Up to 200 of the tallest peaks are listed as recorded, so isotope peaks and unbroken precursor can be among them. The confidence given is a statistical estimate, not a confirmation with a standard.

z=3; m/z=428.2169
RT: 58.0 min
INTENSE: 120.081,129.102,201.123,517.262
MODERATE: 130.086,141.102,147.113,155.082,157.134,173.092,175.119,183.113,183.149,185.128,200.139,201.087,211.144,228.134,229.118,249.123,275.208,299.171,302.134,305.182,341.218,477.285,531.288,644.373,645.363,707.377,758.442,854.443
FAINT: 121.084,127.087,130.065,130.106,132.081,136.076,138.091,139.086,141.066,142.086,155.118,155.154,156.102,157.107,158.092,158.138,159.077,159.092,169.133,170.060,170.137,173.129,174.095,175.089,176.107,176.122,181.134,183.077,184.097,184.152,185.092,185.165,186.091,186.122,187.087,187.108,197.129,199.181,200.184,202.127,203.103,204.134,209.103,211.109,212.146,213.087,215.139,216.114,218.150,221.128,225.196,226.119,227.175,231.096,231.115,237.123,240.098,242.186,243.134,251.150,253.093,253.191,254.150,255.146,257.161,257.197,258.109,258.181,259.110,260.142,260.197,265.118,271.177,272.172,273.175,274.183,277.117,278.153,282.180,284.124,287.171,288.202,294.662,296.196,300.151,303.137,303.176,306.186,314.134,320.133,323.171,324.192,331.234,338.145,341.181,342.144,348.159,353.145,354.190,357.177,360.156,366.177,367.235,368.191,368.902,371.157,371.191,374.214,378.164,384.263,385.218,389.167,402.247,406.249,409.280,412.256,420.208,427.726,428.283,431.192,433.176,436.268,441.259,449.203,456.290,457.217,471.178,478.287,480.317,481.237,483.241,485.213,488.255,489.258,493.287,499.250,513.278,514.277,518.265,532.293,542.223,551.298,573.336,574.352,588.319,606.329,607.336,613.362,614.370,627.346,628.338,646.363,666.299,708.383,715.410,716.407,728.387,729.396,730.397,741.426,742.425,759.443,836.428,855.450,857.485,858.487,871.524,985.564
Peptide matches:
1. DLAEFTEAMKK (firm, 99%)
Elemental formula: C56H91N13O19S
Theoretical neutral mass: 1281.6275 Da
Precursor mass error: +1.1 ppm
Bonds covered: 8 of 10
Organism: Treponema denticola
Residues whose order the peaks leave open: D1-L2, A3-E4
Peaks accounted for: 120.081 imm(F), 121.084 imm(F) 13C, 129.102 y1-H2O, 130.086 y1-NH3, 130.106 y1-H2O 13C, 147.113 y1, 201.123 a2, 202.127 a2 13C, 211.109 b2-H2O, 229.118 b2, 257.197 y2-H2O, 258.181 y2-NH3, 275.208 y2, 284.124 int. TEA-H2O, 294.662 y5-H2O^2, 302.134 int. TEA, 303.137 int. TEA 13C, 354.190 y6^2, 360.156 int. EFT-H2O, 378.164 int. EFT, 406.249 y3, 433.176 int. TEAM, 449.203 int. AEFT, 477.285 y4, 478.287 y4 13C, 483.241 y8-H2O^2, 588.319 y5-H2O, 606.329 y5, 607.336 y5 13C, 707.377 y6, 708.383 y6 13C, 836.428 y7-H2O, 854.443 y7, 855.450 y7 13C
Likely interfering peptide: IALNLLKPDTGK (3+), giving 185.128 b2, 204.134 y2, 305.182 y3, 412.256 b4, 420.208 y4, 517.262 y5, 758.442 y7, 871.524 y8, 985.564 y9

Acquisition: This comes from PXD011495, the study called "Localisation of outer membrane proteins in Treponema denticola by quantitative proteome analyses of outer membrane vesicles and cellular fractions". Species sampled: Treponema denticola ATCC 35405. Conditions of this sample: strain: ATCC 35405. Enzyme: trypsin. Instrument of acquisition: Q Exactive.